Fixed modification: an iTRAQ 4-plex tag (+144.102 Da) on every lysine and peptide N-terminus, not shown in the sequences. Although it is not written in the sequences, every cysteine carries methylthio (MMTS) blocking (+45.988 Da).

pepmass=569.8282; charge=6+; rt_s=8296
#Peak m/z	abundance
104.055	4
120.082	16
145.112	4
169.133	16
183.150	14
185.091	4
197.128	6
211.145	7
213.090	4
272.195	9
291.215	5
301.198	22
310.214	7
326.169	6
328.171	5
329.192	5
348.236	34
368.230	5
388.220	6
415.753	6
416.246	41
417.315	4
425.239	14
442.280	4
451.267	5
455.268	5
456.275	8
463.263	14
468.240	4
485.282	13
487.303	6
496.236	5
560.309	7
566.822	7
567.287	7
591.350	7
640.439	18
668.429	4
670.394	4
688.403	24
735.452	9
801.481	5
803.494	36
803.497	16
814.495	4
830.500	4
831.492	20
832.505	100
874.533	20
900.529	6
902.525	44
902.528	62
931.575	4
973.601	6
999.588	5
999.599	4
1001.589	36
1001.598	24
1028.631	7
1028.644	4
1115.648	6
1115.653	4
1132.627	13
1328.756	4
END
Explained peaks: 104.055 Imm-M | 120.082 Imm-F | 169.133 int. PV-CO | 183.150 int. PI-CO | 185.091 int. SP | 197.128 int. PV | 211.145 int. PI | 291.215 y(1) | 326.169 int. IDP | 348.236 y(2) | 368.230 y(4)^2 | 416.246 b(5)^2 | 417.315 b(1) | 425.239 int. PVID | 463.263 y(3) | 485.282 int. PKD | 566.822 b(8)^2 | 640.439 a(4) | 668.429 b(4) | 735.452 y(4) | 803.497 a(5) | 814.495 y(5)-H2O | 831.492 b(5) | 832.505 y(5) | 874.533 a(6) | 902.528 b(6) | 931.575 y(6) | 973.601 a(7) | 1001.598 b(7) | 1028.631 y(7) | 1115.653 y(8) | 1132.627 b(8) | 1328.756 b(10)
Suggested sequence: KGPPYAVMPVIDPIVAGTGFSPVPKDGK (confidence 0.99)
Modifications: only the fixed ones | Formula: C148[13C]12H257N35[15N]4O40S | Calculated monoisotopic mass: 3412.9280 Da | Backbone bonds with an ion: 15 of 27 | Source protein: Rusticyanin (rus, B7JAQ0) | Observed mass: 3412.926 Da | Order not shown by the fragments: G2-P4, P9-V10, I11-F20

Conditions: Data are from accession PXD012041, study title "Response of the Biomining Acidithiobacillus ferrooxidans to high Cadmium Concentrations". The origin of the sample is Acidithiobacillus ferrooxidans ATCC 53993. Sample details: strain: ATCC 53993; material: cells; itraq mix: control (114), adapted to 100 mM CdSO4 (115), 60 min shock in 75 mM CdSO4 (116). Cleavage enzyme: trypsin. Analysis was carried out on TripleTOF 5600.